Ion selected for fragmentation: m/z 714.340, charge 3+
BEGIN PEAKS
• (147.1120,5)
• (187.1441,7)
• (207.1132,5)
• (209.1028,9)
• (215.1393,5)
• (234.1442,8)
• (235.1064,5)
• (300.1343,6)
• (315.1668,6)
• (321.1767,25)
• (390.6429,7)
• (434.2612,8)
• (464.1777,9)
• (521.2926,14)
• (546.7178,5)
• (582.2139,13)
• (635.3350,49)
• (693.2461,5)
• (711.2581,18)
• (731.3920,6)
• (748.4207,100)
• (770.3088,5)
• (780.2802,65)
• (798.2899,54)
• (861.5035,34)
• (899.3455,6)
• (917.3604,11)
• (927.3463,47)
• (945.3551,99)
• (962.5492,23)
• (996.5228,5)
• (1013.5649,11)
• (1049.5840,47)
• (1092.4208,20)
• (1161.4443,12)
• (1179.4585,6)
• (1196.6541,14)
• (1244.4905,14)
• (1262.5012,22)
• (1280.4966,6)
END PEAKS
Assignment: HAEEDESFFSTILNSLSSK (confidence 0.99)
Mods: none
Elemental formula: C93H141N23O35
Monoisotopic mass: 2139.9960 Da
Intensity explained: 94%
Backbone bonds with an ion: 15 of 18
Taxon: Sordaria macrospora
Measured neutral mass: 2139.998 Da
Fragment annotation: {"y1": 147.1120, "y2": 234.1442, "y3": 321.1767, "y4": 434.2612, "y5": 521.2926, "y6": 635.3350, "y7": 748.4207, "y8": 861.5035, "y9": 962.5492, "y10": 1049.5840, "y11": 1196.6541, "b2": 209.1028, "b5": 582.2139, "b6": 711.2581, "b7": 798.2899, "b8": 945.3551, "b9": 1092.4208, "b9++": 546.7178, "b10": 1179.4585, "b11": 1280.4966, "y7-NH3": 731.3920, "b6-H2O": 693.2461, "b7-H2O": 780.2802, "b7-H2O++": 390.6429, "b8-H2O": 927.3463, "b8-H2O++": 464.1777, "b10-H2O": 1161.4443, "b11-H2O": 1262.5012, "a8": 917.3604, "internal TI-CO": 187.1441, "internal SF-CO": 207.1132, "internal TI": 215.1393, "internal SF": 235.1064, "internal LNS": 315.1668}

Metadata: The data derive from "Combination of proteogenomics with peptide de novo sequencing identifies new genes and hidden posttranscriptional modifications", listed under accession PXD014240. The sample is from Sordaria macrospora. Proteins were digested with trypsin.